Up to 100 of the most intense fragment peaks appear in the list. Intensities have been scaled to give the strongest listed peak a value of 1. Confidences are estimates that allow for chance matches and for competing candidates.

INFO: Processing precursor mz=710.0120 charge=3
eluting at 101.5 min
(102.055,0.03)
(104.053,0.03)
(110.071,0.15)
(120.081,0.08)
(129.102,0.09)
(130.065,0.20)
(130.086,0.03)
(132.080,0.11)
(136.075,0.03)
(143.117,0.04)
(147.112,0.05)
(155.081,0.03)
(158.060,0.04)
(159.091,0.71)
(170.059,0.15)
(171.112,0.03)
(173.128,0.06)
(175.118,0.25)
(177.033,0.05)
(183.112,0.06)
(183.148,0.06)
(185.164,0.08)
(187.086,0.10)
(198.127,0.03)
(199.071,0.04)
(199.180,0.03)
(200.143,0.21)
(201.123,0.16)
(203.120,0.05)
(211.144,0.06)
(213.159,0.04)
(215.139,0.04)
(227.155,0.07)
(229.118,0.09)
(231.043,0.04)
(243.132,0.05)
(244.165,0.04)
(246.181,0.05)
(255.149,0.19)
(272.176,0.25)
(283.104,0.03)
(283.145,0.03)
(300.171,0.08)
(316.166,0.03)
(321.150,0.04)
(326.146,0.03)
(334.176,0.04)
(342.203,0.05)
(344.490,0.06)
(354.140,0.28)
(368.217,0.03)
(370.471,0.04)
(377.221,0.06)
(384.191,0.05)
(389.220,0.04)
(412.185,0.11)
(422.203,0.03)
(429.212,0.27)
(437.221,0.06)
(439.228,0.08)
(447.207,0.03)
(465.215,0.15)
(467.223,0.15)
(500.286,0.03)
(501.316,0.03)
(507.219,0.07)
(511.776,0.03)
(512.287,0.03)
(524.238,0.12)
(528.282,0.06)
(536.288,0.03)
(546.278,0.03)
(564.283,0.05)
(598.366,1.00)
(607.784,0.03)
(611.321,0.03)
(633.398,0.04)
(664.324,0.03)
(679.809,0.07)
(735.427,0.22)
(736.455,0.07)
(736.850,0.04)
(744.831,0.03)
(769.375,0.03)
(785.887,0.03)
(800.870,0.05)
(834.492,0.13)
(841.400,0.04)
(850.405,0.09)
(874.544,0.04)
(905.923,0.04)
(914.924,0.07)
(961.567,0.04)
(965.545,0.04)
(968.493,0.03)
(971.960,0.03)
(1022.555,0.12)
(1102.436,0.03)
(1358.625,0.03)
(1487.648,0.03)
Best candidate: WLEVLGC[+305.0682]GMVHPNVLR
Assignment confidence: good, 90%
Theoretical neutral mass: 2127.0064 Da | Bonds covered: 11 of 15 | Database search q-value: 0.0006 | From protein: Phenylalanine--tRNA ligase alpha subunit (pheS, P67037) | Residues: 266-281 | Neutral mass: 2127.014 Da | Residues whose order the peaks leave open: W1-L2, G6-C7, N13-L15
Assignments:
y_1	175.118
y_4	501.316
y_5	598.366
y_6	735.427
y_6++	368.217
y_7	834.492
y_8	965.545
y_9	1022.555
y_9++	511.776
y_11	1487.648
y_12++	800.870
y_13++	850.405
y_14++	914.924
b_2	300.171
b_3	429.212
b_4	528.282
y_14-H2O++	905.923
a_2	272.176
a_4	500.286
int. LG-CO	143.117
int. LG	171.112
int. VL-CO	185.164
int. EV-CO	201.123
int. VL	213.159
int. LE-CO	215.139
int. EV	229.118
int. LE	243.132
int. LEV	342.203
imm(E)	102.055
imm(M)	104.053
imm(H)	110.071
imm(W)	159.091

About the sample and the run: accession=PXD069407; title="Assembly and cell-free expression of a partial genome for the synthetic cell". A multicistronic plasmid carrying several genes relevant to a synthetic cell, forming a partial minimal genome, was expressed in the recombinant PURE cell-free system. Sample details: material: cell-free expression reaction (PURE system); time: 16 h at 37 °C; extract: tryptic digest. Cleavage enzyme: trypsin. The mass spectrometer was Q Exactive.